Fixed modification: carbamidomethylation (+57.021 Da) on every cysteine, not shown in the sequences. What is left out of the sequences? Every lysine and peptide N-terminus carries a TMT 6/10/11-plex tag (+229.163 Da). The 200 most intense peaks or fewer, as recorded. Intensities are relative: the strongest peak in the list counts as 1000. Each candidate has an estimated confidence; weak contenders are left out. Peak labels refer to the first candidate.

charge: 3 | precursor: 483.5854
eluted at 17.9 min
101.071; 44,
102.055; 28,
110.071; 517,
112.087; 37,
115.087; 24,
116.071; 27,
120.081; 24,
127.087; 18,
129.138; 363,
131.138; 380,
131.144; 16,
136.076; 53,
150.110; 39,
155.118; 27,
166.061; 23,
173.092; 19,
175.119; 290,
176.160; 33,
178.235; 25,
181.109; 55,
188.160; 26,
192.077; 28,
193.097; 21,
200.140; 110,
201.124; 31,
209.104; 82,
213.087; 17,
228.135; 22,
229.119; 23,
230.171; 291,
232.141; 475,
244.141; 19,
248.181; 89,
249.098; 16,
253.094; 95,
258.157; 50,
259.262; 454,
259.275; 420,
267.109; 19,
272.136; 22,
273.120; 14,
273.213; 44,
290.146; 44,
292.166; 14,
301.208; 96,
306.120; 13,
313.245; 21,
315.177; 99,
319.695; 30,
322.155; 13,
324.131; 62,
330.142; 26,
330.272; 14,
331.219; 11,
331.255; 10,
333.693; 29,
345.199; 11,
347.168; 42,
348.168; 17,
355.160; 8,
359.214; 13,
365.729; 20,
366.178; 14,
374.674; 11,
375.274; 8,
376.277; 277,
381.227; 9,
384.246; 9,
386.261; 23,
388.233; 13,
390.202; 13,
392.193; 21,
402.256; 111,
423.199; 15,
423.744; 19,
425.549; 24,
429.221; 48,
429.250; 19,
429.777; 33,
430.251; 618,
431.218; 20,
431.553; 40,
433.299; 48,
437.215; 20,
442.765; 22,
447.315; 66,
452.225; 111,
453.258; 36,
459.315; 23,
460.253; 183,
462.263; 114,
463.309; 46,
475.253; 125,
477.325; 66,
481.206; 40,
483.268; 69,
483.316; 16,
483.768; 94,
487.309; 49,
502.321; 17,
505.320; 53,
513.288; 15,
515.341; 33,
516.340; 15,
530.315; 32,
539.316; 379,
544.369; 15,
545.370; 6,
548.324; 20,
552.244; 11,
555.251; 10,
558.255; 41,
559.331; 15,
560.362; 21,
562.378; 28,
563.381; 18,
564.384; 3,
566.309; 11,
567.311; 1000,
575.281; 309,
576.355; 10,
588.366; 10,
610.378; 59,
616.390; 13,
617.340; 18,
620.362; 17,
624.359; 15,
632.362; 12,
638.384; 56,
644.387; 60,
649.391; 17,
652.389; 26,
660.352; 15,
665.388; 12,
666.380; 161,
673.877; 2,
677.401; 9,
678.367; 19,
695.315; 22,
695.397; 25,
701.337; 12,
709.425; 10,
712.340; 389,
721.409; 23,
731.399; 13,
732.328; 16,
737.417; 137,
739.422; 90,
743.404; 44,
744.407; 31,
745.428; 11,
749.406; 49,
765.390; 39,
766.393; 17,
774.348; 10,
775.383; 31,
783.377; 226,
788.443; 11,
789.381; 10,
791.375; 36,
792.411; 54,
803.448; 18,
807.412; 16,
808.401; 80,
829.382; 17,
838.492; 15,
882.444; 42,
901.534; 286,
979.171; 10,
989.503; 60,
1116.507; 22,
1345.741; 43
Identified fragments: 175.119 is y1 +R; 232.141 is y2 +G; 347.168 is y3 +D; 460.253 is y4 +L; 575.281 is y5 +D; 712.340 is y6 +H; 783.377 is y7 +A; 392.193 is y7²⁺; 882.444 is y8 +V; 301.208 is b1 +A; 430.251 is b2 +E; 567.311 is b3 +H; 666.380 is b4 +V; 333.693 is b4²⁺; 737.417 is b5 +A; 989.503 is b7 +HD; 330.142 is y3-NH3; 558.255 is y5-NH3; 695.315 is y6-NH3; 273.213 is a1; 402.256 is a2; 539.316 is a3; 638.384 is a4; 709.425 is a5; 181.109 is internal AH-CO; 201.124 is internal DL-CO; 209.104 is internal AH; 229.119 is internal DL; 249.098 is internal EH-H2O; 253.094 is internal HD; 267.109 is internal EH; 324.131 is internal AHD; 348.168 is internal EHV-H2O; 366.178 is internal EHV; 423.199 is internal VAHD; 437.215 is internal EHVA; 481.206 is internal HDLD; 102.055 is imm E; 110.071 is imm H; 112.087 is imm R-NH3; 230.171 is whole tag; 129.138 is reporter ion; 131.138 is reporter ion; 131.144 is reporter ion
Ranked matches:
- AEHVAHDLDGR - very high
Chemical formula: C58[13C]4H98N19[15N]O20
Theoretical neutral mass: 1447.7371 Da
Bond coverage: 10 of 10
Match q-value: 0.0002
Precursor neutral mass: 1447.734 Da

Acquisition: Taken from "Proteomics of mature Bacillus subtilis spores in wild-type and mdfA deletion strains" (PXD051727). Organism of origin: Bacillus subtilis PY79. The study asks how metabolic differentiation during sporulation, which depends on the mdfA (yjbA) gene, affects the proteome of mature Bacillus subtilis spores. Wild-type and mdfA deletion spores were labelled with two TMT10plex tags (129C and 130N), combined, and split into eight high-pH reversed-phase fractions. Peptides were produced with trypsin as the protease. Measured on Orbitrap Fusion.